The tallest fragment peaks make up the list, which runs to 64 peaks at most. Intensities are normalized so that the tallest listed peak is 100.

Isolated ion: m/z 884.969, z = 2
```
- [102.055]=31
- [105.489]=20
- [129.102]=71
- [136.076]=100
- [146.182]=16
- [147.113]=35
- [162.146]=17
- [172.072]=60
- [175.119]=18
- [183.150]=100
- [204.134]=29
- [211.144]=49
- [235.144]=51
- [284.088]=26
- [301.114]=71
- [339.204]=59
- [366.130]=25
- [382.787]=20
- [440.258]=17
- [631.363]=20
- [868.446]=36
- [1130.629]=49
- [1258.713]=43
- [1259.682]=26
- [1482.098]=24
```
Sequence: NGEPIQTGDLLLEIEK - very likely, 90%
Mods: none
Formula: C77H129N19O28
Monoisotopic mass: 1767.9254 Da
Intensity explained: 42%
Cleavages seen: 5 of 15
From protein: Pyruvate carboxylase (pyc, Q9KWU4)
Precursor neutral mass: 1767.923 Da
Order taken from the database: N1-G2, P4-Q6, T7-L11, L12-E15
What each peak is: 102.055 -> immonium E | 129.102 -> y1-18 | 147.113 -> y1 | 172.072 -> b2 | 284.088 -> b3-17 | 301.114 -> b3 | 339.204 -> PIQ internal | 631.363 -> y5 | 1130.629 -> y10

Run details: Sample organism: Bacillus subtilis subsp. subtilis str. 168. Sample details: strain: 168. The proteins underwent trypsin digestion. MS/MS acquired on Q Exactive.